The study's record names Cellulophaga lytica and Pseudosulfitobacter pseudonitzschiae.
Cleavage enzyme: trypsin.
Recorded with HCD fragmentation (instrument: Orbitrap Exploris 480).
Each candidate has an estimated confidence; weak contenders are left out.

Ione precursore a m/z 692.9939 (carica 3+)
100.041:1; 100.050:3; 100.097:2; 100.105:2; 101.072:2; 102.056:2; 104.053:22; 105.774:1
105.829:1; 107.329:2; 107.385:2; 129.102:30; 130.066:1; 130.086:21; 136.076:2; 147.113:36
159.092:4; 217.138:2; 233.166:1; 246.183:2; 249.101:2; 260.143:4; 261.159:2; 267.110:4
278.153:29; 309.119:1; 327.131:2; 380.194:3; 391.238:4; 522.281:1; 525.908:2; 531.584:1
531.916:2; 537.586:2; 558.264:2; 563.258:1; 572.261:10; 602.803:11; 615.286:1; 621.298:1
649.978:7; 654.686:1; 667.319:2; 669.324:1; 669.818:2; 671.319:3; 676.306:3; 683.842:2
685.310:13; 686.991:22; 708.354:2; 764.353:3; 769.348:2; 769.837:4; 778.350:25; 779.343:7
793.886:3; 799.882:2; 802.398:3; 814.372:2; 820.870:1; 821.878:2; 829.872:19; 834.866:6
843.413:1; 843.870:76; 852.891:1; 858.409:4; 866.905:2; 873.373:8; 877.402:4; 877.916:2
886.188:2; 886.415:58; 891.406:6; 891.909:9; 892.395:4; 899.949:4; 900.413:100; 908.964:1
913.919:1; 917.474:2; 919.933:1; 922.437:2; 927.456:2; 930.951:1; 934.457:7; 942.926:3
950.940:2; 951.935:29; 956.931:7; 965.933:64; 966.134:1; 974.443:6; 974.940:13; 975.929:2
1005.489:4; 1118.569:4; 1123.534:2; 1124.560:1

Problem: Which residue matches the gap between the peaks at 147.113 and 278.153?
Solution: Peak-to-peak difference 131.040; matches methionine (M), residue mass 131.040.

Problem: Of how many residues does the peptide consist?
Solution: Length: 16 residues.

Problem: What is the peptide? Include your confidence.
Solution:
* ESQENRENRPEWMIMK	99%

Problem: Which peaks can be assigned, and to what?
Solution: 101.072 Imm-Q; 102.056 a(1); 104.053 Imm-M; 129.102 y(1)-H2O; 130.086 y(1)-NH3; 147.113 y(1); 159.092 Imm-W; 260.143 y(2)-H2O; 278.153 y(2); 327.131 b(3)-H2O; 391.238 y(3); 522.281 y(4); 563.258 b(9)-H2O^2; 572.261 b(9)^2; 602.803 y(9)^2; 649.978 y(15)^3; 667.319 y(10)^2; 676.306 b(11)-H2O^2; 685.310 b(11)^2; 686.991 precursor-H2O^3; 708.354 y(5); 769.348 b(12)-H2O^2; 769.837 b(12)-NH3^2; 778.350 b(12)^2; 793.886 y(12)-NH3^2; 802.398 y(12)^2; 834.866 b(13)-H2O^2; 843.870 b(13)^2; 858.409 y(13)-NH3^2; 873.373 b(7); 891.406 b(14)-H2O^2; 891.909 b(14)-NH3^2; 900.413 b(14)^2; 922.437 y(14)-NH3^2; 930.951 y(14)^2; 934.457 y(7); 956.931 b(15)-H2O^2; 965.933 b(15)^2